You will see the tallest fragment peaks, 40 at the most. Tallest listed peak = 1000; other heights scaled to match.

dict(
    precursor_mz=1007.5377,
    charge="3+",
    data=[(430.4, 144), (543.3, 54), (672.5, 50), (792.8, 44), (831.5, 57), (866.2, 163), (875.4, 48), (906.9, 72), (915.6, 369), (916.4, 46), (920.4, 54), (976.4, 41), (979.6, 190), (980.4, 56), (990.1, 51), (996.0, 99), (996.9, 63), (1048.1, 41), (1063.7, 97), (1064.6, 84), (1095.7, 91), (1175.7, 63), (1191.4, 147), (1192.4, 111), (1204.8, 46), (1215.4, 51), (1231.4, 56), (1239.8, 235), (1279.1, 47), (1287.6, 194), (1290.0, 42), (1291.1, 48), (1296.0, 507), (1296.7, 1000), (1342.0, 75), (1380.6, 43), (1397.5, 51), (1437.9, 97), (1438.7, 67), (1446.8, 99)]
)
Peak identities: 430.4 = y4, 543.3 = y5 +L, 1063.7 = y10, 1095.7 = y19 2+, 1397.5 = y24 2+, 1446.8 = y25 2+ +V, 1342.0 = b11, 792.8 = b13 2+ +QN, 866.2 = b14 2+ +F, 915.6 = b15 2+ +V, 979.6 = b16 2+ +Q, 1239.8 = b21 2+, 1296.0 = b22 2+ +L, 1380.6 = b24 2+ +PA, 1437.9 = y13 or b25 2+
Matches:
- KVTVFQQPHYLQNFVQSTFNALPADK - very high
Modifications: none
Calculated mass: 3019.5556 Da
Precursor error: +11.8 ppm
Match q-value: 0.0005
From protein: phosphoglucomutase (alpha-D-glucose-1,6-bisphosphate-dependent) (OSJNBb0033N16.5, A0A0P0W2Q2)
Measured neutral mass: 3019.591 Da

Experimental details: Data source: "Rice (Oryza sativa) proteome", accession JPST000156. Taxonomy: Oryza sativa. Digestion: trypsin. Which instrument? LTQ Orbitrap. MS2 resolution: low (0.5 m/z tolerance).